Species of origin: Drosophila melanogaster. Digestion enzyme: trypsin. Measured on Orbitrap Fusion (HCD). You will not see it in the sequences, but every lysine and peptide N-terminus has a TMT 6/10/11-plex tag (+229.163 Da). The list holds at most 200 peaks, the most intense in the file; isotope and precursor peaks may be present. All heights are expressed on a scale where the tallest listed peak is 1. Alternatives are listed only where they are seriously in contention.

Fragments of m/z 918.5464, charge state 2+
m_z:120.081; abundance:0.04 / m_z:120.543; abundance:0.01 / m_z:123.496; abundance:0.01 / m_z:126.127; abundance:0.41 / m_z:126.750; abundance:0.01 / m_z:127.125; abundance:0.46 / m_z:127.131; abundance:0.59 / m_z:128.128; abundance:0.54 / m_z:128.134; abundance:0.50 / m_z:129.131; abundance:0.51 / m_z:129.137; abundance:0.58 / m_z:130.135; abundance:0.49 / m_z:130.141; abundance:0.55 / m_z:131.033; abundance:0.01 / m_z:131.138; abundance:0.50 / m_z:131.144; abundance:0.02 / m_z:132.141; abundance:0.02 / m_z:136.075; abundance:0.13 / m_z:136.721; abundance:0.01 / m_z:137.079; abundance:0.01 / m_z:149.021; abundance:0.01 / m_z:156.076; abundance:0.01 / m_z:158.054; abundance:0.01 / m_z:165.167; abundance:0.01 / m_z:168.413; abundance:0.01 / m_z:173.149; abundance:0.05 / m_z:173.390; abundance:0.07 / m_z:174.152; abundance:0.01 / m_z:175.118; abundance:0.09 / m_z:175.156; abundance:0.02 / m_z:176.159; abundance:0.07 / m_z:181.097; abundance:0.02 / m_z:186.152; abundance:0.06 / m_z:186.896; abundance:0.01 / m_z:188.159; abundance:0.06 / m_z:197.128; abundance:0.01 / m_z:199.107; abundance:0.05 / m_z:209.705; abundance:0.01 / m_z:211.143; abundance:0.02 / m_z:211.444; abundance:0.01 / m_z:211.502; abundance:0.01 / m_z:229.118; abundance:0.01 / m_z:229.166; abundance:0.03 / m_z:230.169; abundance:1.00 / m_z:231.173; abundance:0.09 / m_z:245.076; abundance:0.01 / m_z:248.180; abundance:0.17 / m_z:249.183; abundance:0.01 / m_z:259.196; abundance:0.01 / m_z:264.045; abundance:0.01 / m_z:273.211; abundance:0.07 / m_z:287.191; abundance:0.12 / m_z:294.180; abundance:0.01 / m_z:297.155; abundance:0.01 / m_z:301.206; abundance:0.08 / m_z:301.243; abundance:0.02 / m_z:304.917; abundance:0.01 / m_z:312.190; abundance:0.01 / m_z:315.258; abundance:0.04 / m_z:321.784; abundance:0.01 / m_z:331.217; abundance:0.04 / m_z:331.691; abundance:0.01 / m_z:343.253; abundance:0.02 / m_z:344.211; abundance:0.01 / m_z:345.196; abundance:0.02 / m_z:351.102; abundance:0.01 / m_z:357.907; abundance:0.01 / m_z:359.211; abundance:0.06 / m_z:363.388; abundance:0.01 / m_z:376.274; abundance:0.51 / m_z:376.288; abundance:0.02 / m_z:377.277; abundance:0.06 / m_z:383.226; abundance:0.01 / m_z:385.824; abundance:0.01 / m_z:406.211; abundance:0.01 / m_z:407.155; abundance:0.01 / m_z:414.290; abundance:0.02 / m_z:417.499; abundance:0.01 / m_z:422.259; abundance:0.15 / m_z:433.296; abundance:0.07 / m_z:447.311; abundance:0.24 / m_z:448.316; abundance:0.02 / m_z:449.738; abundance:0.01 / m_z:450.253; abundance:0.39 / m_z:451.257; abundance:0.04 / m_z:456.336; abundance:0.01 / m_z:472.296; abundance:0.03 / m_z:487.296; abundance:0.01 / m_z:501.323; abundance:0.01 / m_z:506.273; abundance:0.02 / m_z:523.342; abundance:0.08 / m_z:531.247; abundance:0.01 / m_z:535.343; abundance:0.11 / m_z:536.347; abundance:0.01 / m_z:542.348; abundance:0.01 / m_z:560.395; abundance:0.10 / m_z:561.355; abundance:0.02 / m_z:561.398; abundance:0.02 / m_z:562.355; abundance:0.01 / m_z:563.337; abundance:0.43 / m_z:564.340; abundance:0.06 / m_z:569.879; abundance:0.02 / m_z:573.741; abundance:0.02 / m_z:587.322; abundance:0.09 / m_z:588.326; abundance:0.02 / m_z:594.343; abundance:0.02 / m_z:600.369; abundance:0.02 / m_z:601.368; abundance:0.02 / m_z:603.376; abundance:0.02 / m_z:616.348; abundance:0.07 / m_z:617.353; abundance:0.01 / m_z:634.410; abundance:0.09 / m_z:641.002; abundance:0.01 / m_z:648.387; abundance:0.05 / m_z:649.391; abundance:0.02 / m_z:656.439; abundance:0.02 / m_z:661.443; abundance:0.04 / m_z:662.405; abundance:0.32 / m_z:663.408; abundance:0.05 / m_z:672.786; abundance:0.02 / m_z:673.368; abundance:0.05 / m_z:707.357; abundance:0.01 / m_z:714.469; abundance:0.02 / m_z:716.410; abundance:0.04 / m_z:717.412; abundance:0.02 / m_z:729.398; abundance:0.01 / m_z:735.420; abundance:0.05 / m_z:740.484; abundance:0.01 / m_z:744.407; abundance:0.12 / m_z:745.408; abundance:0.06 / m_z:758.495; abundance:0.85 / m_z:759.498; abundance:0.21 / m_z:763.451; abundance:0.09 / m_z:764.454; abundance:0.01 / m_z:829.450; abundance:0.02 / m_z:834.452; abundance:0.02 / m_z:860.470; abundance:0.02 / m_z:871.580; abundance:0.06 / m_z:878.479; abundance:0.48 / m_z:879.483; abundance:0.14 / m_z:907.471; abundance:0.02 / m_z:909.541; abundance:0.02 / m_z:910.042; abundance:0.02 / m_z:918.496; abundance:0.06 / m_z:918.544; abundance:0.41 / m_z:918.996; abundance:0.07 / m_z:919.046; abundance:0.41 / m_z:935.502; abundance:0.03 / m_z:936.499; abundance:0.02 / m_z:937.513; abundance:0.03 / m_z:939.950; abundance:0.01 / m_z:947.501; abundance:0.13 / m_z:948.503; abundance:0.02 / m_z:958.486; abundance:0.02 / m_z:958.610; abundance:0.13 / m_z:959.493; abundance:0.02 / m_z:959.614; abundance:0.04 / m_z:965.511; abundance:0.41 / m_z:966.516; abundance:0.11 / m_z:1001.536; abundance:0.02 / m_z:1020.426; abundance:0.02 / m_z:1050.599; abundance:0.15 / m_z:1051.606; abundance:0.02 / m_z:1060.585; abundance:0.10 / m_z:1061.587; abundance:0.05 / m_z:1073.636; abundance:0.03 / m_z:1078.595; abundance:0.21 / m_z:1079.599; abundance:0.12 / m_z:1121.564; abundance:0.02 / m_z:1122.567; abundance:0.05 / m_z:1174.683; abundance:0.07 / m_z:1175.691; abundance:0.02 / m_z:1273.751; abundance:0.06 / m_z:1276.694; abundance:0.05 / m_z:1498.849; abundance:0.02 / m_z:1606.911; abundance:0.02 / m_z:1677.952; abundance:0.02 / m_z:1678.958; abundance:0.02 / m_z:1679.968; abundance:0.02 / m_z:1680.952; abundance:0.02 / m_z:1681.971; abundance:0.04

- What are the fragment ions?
    376.274 y1 +K
  447.311 y2 +A
  560.395 y3 +L
  661.443 y4 +T
  758.495 y5 +P
  871.580 y6 +I
  958.610 y7 +S
  1073.636 y8 +D
  1174.683 y9 +T
  1273.751 y10 +V
  287.191 b1 +G
  450.253 b2 +Y
  563.337 b3 +L
  662.405 b4 +V
  763.451 b5 +T
  878.479 b6 +D
  965.511 b7 +S
  1078.595 b8 +I
  1276.694 b10 +PT
  740.484 y5-H2O
  860.470 b6-H2O
  947.501 b7-H2O
  1060.585 b8-H2O
  259.196 a1
  422.259 a2
  535.343 a3
  634.410 a4
  937.513 a7
  1050.599 a8
  909.541 p-H2O^2
  918.544 p^2
  181.097 int(PT-H2O)
  199.107 int(PT)
  211.143 int(IP)
  294.180 int(IPT-H2O)
  312.190 int(IPT)
  383.226 int(PTLA)
  136.075 Y immonium
  230.169 tag ion
  126.127 reporter
  127.125 reporter
  127.131 reporter
  128.128 reporter
  128.134 reporter
  129.131 reporter
  129.137 reporter
  130.135 reporter
  130.141 reporter
  131.138 reporter
  131.144 reporter
  132.141 reporter 13C
  137.079 Y immonium 13C
  231.173 tag ion 13C
  377.277 y1 13C
  448.316 y2 13C
  451.257 b2 13C
  536.347 a3 13C
  561.398 y3 13C
  564.340 b3 13C
  663.408 b4 13C
  759.498 y5 13C
  764.454 b5 13C
  879.483 b6 13C
  910.042 p-H2O^2 13C
  919.046 p^2 13C
  948.503 b7-H2O 13C
  959.614 y7 13C
  966.516 b7 13C
  1051.606 a8 13C
  1061.587 b8-H2O 13C
  1079.599 b8 13C
  1175.691 y9 13C

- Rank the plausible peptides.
  GYLVTDSIPTLAK - very strong, 99%

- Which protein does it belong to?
  GH07444p (Dmel\CG1309, Q9VZF1), residues 65 to 77.

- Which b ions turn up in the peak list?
  b1, b2, b3, b4, b5, b6, b7, b8 and b10.

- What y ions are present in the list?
  y1, y2, y3, y4, y5, y6, y7, y8, y9 and y10.